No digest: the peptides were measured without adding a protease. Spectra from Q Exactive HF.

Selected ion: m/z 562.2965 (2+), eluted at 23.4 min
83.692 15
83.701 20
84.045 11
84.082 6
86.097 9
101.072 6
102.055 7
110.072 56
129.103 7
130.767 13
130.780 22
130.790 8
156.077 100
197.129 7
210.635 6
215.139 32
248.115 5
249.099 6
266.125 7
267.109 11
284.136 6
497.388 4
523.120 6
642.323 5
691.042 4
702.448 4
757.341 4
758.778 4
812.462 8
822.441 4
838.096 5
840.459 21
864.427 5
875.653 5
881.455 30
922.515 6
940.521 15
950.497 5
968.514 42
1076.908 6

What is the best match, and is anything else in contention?
EINERVVQH
Estimated confidence: 99%
Other possibilities: none close

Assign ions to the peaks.
84.05 -> imm. E-H2O, 86.10 -> imm. L/I, 101.07 -> imm. Q, 102.06 -> a1, 110.07 -> imm. H, 156.08 -> y1, 215.14 -> a2, 266.13 -> y2-H2O, 267.11 -> y2-NH3, 284.14 -> y2, 642.32 -> b5, 812.46 -> a7, 822.44 -> b7-H2O, 840.46 -> b7, 864.43 -> y7-NH3, 881.46 -> y7, 940.52 -> a8, 968.51 -> b8

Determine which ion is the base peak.
m/z 156.077 is y1: the last residue (H), charge 1+.

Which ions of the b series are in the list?
b5, b7 and b8.

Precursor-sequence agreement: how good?
Calculated m/z 562.2964 implies an error of +0.2 ppm.

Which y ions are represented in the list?
y1, y2 and y7.